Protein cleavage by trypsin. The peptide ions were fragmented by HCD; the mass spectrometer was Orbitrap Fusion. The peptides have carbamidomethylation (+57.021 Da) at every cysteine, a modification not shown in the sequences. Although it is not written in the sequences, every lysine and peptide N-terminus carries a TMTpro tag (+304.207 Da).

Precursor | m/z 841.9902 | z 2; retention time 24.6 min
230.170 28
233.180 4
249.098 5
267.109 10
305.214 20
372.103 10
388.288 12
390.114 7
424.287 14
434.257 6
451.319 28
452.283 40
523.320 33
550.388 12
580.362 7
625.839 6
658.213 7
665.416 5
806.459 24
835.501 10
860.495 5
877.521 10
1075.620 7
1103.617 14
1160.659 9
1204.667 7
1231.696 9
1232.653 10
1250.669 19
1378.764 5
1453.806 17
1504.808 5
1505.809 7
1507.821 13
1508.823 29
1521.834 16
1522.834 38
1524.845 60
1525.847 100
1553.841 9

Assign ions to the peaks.
mz,ion
305.214,intact tag
424.287,a1
451.319,y1
452.283,b1
523.320,b2
580.362,y2
806.459,y4
860.495,b5-NH3
877.521,b5
1075.620,a7
1103.617,b7
1160.659,y7
1204.667,a8
1231.696,y8
1232.653,b8

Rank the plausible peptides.
1. FAPTRPEEK, probability 0.99

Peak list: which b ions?
b1, b2, b5, b7 and b8.

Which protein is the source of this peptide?
Ubiquinol-cytochrome-c reductase complex assembly factor 2 (Uqcc2, B5DFN3), residues 115 to 123.